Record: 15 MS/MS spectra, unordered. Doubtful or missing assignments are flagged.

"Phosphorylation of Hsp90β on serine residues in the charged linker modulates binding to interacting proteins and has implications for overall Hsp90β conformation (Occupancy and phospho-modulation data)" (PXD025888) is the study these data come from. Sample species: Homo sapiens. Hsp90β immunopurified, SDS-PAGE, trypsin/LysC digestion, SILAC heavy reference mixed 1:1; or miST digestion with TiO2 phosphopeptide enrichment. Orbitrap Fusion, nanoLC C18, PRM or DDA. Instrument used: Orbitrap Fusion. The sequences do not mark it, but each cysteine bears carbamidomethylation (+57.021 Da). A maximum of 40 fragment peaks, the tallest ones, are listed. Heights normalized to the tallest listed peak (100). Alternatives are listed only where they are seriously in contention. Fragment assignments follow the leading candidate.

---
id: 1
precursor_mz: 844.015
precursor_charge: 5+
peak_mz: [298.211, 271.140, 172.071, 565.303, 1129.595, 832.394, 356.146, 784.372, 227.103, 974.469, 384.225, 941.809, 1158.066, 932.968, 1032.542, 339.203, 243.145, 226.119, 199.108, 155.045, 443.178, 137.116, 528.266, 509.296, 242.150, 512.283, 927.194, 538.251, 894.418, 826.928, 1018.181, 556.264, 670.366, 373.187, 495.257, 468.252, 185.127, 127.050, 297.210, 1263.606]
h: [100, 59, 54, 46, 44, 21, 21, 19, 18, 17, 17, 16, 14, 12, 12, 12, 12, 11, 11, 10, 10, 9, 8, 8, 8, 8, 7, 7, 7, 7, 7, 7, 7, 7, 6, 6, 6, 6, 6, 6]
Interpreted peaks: none made
Leading candidate: unidentified

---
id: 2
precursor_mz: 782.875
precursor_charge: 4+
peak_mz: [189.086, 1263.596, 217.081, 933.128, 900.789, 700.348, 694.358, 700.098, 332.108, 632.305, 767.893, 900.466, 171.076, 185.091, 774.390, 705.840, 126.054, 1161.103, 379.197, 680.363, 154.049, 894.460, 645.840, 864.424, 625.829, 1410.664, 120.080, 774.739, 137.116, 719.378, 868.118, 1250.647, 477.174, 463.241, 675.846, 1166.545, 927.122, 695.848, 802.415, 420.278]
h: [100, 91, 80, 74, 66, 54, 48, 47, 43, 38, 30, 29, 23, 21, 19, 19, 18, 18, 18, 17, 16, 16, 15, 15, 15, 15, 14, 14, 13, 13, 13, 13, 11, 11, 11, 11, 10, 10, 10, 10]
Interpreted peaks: none made
Leading candidate: no peptide assigned

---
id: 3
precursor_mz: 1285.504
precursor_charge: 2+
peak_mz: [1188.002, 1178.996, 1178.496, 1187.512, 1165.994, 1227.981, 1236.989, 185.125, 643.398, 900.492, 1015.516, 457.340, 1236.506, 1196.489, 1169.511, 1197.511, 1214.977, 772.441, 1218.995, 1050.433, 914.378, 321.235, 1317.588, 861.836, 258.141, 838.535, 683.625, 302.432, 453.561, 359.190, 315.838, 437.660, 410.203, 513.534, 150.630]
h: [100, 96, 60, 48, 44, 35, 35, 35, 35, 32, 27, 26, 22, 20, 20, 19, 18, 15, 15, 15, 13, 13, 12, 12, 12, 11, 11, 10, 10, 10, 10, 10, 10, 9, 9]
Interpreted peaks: none made
Leading candidate: none found

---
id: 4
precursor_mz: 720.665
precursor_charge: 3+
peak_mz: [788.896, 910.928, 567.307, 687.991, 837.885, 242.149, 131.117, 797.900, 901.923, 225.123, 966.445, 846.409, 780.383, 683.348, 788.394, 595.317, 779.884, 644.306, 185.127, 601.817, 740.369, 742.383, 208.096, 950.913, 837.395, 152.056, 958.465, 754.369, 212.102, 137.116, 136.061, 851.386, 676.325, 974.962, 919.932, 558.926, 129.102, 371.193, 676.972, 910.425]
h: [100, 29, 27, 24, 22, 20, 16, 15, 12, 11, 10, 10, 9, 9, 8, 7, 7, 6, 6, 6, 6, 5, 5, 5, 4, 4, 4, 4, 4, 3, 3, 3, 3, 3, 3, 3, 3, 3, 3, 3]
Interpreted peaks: 185.127 y1, 595.317 y5, 742.383 y6, 567.307 y9(2+), 837.885 y13(2+), 242.149 b2, 371.193 b3, 601.817 y10-H3PO4(2+), 683.348 y11-H3PO4(2+), 740.369 y12-H3PO4(2+), 788.896 y13-H3PO4(2+), 846.409 y14-H3PO4(2+), 910.928 y15-H3PO4(2+), 950.913 y15-H2O(2+), 974.962 y16-H3PO4(2+), 225.123 b2-NH3, 212.102 int(PN)
Leading candidate: LQEDPNYS(ph)PQR(+10)FPNAQR(+10)
Probability correct: 99%
Elemental formula: C77[13C]12H135N20[15N]8O32P

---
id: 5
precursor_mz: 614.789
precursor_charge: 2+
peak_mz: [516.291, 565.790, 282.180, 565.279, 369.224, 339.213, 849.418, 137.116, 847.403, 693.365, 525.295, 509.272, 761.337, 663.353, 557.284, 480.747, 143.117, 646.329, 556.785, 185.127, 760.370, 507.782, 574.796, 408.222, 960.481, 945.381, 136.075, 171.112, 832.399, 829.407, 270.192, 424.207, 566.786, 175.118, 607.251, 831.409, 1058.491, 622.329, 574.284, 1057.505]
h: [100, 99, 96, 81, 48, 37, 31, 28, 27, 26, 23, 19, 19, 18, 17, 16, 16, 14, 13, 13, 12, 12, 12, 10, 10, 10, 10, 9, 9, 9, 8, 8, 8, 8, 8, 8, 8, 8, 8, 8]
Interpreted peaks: 185.127 y1, 282.180 y2, 607.251 y5, 945.381 y8, 171.112 b2, 622.329 b6, 408.222 y4-H3PO4, 509.272 y5-H3PO4, 646.329 y6-H3PO4, 760.370 y7-H3PO4, 847.403 y8-H3PO4, 424.207 y8-H3PO4(2+), 960.481 y9-H3PO4, 480.747 y9-H3PO4(2+), 849.418 b9-H3PO4, 143.117 a2
Leading candidate: GLLSNHTGS(ph)PR(+10)
Probability correct: 98%
Elemental formula: C41[13C]6H80N13[15N]4O19P

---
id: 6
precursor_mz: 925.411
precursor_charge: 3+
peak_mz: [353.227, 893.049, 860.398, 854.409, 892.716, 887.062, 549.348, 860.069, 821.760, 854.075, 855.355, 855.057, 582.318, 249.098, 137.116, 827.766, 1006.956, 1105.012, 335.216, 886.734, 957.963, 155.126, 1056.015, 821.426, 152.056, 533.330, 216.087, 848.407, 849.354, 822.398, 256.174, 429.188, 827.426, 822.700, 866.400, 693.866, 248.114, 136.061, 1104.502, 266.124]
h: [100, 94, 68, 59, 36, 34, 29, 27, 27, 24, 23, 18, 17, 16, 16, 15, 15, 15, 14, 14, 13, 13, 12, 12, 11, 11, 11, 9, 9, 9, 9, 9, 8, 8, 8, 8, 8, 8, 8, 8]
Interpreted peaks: none made
Leading candidate: unknown

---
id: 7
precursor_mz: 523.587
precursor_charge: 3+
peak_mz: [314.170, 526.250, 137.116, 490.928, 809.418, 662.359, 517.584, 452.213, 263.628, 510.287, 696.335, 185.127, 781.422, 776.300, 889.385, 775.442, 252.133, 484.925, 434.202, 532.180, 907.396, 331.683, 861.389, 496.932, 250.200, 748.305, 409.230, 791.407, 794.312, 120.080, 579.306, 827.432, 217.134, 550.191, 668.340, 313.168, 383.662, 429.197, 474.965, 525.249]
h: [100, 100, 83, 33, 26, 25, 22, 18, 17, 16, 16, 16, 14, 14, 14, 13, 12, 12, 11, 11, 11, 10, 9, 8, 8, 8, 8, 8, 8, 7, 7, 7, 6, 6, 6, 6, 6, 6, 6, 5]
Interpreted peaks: 185.127 y1, 314.170 y2, 429.197 y3, 526.250 y4, 263.628 y4(2+), 662.359 y5, 331.683 y5(2+), 775.442 y6, 510.287 y8(2+), 550.191 b4, 794.312 b6, 907.396 b7, 452.213 b4-H3PO4, 532.180 b4-H2O, 696.335 b6-H3PO4, 776.300 b6-H2O, 809.418 b7-H3PO4, 889.385 b7-H2O, 579.306 b10-H3PO4(2+), 490.928 parent-H3PO4(3+), 517.584 parent-H2O(3+), 250.200 int(LK(+8)), 120.080 imm(F)
Leading candidate: ESR(+10)S(ph)PFLK(+8)PDER(+10)
Probability correct: 80%
Other possibilities: ES(ph)R(+10)SPFLK(+8)PDER(+10), probability 15%

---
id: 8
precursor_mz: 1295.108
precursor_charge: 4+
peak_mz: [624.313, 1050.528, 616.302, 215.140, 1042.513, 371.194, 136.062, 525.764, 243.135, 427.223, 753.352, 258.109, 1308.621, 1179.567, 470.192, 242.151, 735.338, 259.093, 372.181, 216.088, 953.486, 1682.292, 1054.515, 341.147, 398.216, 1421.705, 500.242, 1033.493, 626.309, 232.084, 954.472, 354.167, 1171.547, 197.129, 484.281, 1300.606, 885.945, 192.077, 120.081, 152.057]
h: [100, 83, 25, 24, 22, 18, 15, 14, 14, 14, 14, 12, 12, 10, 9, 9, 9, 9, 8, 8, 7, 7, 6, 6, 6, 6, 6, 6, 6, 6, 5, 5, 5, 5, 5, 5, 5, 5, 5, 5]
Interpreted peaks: none made
Leading candidate: no confident match

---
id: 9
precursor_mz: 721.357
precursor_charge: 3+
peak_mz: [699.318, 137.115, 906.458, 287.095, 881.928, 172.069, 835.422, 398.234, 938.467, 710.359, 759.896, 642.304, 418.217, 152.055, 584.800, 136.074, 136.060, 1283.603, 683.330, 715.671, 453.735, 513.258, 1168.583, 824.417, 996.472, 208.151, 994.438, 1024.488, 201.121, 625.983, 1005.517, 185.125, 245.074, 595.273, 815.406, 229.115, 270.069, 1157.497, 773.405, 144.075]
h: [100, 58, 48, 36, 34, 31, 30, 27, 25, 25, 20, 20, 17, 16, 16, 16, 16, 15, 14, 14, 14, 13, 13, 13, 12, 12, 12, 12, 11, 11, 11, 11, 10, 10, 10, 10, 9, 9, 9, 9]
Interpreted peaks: 185.125 y1, 398.234 y3, 513.258 y4, 642.304 y5, 699.318 y6, 835.422 y7, 418.217 y7(2+), 906.458 y8, 453.735 y8(2+), 1005.517 y9, 1168.583 y10, 584.800 y10(2+), 1283.603 y11, 710.359 y12(2+), 759.896 y13(2+), 824.417 y14(2+), 881.928 y15(2+), 938.467 y16(2+), 625.983 y16(3+), 1024.488 y18(2+), 683.330 y18(3+), 172.069 b2, 287.095 b3, 994.438 b9, 1157.497 b10, 815.406 y14-H2O(2+), 270.069 b3-NH3, 144.075 a2, 715.671 parent-NH3(3+), 201.121 int(DL-CO), 208.151 int(AK(+8)), 229.115 int(DL), 245.074 int(DE), 136.074 imm(Y)
Leading candidate: NGDLDEVK(+8)DYVAK(+8)GEDVNR(+10)
Probability correct: 99%
Elemental formula: C71[13C]18H142N18[15N]8O35

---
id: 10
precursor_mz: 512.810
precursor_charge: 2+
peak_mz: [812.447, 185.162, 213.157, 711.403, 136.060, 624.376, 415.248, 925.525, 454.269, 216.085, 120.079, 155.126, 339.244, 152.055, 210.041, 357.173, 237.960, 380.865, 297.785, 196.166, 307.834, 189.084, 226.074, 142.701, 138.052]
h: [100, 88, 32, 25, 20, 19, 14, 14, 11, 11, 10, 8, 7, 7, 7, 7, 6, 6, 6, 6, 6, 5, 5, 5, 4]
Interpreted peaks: 155.126 y1, 339.244 y3, 454.269 y4, 624.376 y6, 711.403 y7, 812.447 y8, 925.525 y9, 213.157 b2, 185.162 a2, 189.084 int(TS), 357.173 int(LGDA), 415.248 int(LTSL)
Leading candidate: VLTSLGDAIK(+8)
Probability correct: 99%
Elemental formula: C39[13C]6H81N9[15N]2O15

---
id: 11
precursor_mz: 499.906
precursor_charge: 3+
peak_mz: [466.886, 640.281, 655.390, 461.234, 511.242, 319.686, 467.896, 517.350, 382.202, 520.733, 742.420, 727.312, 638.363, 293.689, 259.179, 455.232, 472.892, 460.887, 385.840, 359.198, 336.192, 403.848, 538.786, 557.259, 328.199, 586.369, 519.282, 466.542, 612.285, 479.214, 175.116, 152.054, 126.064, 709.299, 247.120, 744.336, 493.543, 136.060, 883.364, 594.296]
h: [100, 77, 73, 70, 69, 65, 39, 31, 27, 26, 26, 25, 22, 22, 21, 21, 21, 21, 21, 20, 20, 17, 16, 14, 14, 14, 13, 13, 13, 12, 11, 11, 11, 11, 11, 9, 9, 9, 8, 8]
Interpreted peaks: 517.350 y4, 259.179 y4(2+), 382.202 b3, 511.242 b4, 640.281 b5, 727.312 b6, 586.369 y5-H3PO4, 293.689 y5-H3PO4(2+), 247.120 b4-H2O(2+), 709.299 b6-H2O, 883.364 b8-H3PO4, 612.285 a5
Leading candidate: R(+10)NTEESSS(ph)PVR(+10)K(+8)
Probability correct: 98%
Elemental formula: C37[13C]18H97N10[15N]10O25P

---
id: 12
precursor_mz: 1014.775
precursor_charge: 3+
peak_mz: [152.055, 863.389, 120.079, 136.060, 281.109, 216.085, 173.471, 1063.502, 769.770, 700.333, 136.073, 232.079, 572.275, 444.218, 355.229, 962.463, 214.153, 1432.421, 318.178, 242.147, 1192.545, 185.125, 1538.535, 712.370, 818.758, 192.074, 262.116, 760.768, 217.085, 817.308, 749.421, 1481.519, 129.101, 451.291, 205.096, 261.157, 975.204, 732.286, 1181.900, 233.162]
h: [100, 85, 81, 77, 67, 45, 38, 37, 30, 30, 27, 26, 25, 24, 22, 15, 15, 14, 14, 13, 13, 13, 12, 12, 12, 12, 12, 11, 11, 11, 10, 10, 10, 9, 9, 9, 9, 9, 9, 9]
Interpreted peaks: none made
Leading candidate: none found

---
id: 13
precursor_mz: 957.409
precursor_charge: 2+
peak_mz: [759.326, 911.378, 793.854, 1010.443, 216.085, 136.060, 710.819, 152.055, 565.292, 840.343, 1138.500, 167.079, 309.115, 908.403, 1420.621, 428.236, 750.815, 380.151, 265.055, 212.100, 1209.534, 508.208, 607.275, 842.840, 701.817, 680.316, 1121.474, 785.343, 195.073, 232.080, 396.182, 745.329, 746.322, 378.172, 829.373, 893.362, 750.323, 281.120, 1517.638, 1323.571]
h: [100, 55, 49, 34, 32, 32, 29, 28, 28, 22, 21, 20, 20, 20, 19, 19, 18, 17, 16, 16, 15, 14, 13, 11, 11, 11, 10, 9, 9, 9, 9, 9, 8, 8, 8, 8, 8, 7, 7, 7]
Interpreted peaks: 428.236 y3, 565.292 y4, 680.316 y5, 840.343 y6, 911.378 y7, 1010.443 y8, 1138.500 y9, 1209.534 y10, 1323.571 y11, 1420.621 y12, 710.819 y12(2+), 842.840 y14(2+), 893.362 y7-H2O, 1121.474 y9-NH3, 701.817 y12-H2O(2+), 745.329 y13-H3PO4(2+), 793.854 y14-H3PO4(2+), 829.373 y15-H3PO4(2+), 212.100 b3-H2O, 396.182 b5-H3PO4, 607.275 b7-H3PO4, 908.403 parent-H3PO4(2+), 265.055 int(PS(ph))
Leading candidate: ASAPS(ph)PNAQVACDHCLK(+8)
Probability correct: 99%
Elemental formula: C68[13C]6H121N22[15N]2O29PS2

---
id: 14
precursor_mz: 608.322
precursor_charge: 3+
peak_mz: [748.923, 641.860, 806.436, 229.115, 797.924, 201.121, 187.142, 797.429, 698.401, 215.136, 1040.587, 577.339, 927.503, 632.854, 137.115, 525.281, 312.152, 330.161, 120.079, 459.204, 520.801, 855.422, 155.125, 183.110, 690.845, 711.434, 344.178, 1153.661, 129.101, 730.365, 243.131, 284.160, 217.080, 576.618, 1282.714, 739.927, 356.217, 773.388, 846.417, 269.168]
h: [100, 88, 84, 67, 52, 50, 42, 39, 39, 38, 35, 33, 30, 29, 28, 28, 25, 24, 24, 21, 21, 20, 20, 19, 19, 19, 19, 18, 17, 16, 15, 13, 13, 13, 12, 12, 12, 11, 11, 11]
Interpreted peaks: 155.125 y1, 690.845 y11(2+), 797.924 y13(2+), 855.422 y14(2+), 229.115 b2, 330.161 b3, 137.115 y1-H2O, 711.434 y6-H3PO4, 356.217 y6-H3PO4(2+), 927.503 y8-H3PO4, 1040.587 y9-H3PO4, 520.801 y9-H3PO4(2+), 1153.661 y10-H3PO4, 577.339 y10-H3PO4(2+), 1282.714 y11-H3PO4, 641.860 y11-H3PO4(2+), 698.401 y12-H3PO4(2+), 748.923 y13-H3PO4(2+), 806.436 y14-H3PO4(2+), 846.417 y14-H2O(2+), 312.152 b3-H2O, 201.121 a2, 187.142 int(TI-CO), 215.136 int(TI), 217.080 int(DT), 243.131 int(IE), 344.178 int(TIE), 459.204 int(DTIE)
Leading candidate: IDTIEIITDR(+10)QS(ph)GK(+8)K(+8)
Probability correct: 98%
Elemental formula: C55[13C]18H130N13[15N]8O29P

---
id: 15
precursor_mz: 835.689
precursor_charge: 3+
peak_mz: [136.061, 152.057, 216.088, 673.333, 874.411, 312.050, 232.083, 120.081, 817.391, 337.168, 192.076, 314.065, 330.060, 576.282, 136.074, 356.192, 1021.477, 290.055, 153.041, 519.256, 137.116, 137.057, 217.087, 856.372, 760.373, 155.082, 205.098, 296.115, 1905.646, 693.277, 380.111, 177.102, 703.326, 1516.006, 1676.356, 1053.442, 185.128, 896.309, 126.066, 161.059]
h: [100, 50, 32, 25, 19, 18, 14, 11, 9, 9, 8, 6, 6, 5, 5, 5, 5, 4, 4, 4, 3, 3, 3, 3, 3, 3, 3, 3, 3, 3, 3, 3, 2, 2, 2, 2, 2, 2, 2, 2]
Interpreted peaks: none made
Leading candidate: no peptide assigned